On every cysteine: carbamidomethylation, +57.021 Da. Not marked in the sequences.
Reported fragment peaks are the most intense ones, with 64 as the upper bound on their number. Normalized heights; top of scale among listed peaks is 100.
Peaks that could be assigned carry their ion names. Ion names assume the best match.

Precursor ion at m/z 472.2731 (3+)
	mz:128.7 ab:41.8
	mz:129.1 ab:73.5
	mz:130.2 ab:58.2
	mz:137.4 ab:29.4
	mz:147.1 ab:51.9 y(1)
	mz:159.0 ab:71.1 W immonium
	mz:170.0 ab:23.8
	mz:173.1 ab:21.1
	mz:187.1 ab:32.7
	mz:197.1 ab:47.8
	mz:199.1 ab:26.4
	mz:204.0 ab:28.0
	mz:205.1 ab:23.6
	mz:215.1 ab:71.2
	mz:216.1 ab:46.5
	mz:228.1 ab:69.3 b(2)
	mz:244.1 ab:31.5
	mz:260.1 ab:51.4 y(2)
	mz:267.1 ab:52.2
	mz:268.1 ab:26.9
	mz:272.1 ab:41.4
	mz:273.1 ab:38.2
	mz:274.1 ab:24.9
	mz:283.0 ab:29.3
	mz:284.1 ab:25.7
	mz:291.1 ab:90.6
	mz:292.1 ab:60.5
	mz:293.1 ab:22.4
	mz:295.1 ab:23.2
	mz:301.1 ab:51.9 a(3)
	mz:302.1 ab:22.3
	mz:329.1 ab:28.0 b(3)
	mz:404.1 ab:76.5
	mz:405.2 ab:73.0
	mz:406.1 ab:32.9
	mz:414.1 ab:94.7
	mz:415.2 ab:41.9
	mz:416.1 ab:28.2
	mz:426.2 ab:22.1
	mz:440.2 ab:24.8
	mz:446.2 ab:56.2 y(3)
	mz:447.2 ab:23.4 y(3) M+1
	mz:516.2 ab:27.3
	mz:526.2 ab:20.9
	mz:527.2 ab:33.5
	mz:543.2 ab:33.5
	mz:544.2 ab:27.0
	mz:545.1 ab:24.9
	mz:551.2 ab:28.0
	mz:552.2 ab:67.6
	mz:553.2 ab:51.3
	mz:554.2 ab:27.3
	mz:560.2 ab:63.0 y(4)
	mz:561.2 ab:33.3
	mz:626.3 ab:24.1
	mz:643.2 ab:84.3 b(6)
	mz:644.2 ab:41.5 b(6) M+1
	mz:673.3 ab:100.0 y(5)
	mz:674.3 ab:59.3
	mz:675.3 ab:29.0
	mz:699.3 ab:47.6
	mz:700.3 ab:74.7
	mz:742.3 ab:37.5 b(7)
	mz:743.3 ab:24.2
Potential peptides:
- VKTAQDVLNWIK | 99%
Mods: none; Formula: C65H107N17O18; Intensity explained: 26%; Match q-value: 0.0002; Organism: Trichodesmium erythraeum; Stretches of unproven order: V1-K2, A4-D6

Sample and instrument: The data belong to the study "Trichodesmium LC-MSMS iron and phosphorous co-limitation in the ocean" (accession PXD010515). Derived from Trichodesmium erythraeum IMS101. Cleavage enzyme: trypsin. The measurements were made on Orbitrap Fusion. MS2 resolution: low (0.5 m/z tolerance).